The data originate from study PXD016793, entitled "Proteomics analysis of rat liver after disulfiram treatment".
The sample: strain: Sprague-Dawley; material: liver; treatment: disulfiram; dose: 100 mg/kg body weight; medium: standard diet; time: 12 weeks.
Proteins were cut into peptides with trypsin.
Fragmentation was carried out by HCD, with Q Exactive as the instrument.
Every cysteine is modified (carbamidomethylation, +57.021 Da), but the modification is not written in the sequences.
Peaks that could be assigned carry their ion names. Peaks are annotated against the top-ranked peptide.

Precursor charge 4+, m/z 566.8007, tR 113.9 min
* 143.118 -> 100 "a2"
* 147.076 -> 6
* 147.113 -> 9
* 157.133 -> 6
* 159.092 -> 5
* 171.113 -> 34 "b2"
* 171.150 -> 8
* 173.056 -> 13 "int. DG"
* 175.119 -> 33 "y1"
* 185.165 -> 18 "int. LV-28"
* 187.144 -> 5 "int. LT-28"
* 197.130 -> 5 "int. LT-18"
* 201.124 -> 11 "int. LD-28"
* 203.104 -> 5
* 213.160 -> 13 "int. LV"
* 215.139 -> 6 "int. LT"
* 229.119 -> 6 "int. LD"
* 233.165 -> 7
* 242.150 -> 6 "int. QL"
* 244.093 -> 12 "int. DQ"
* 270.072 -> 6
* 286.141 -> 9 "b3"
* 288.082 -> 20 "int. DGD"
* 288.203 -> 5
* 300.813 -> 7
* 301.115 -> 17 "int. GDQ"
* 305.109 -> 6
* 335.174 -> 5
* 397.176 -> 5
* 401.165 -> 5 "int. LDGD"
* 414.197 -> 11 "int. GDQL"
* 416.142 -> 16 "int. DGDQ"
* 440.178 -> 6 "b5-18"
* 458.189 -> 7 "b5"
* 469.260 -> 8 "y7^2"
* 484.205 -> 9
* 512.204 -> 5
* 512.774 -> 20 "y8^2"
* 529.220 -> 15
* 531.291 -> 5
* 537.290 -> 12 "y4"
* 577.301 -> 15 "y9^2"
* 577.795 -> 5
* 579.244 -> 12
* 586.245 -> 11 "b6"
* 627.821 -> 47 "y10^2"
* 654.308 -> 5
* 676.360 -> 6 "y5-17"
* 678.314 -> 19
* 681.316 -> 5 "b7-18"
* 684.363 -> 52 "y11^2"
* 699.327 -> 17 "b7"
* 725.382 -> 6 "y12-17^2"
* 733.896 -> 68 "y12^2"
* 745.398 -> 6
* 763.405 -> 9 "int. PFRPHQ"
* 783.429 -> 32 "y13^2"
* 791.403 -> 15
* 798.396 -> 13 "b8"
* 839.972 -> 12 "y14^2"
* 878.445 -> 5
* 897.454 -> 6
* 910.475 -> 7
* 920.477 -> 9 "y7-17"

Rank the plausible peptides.
GLDGDQLVVLTESPFRPHQR
Probability: 99%
Could also be: nothing close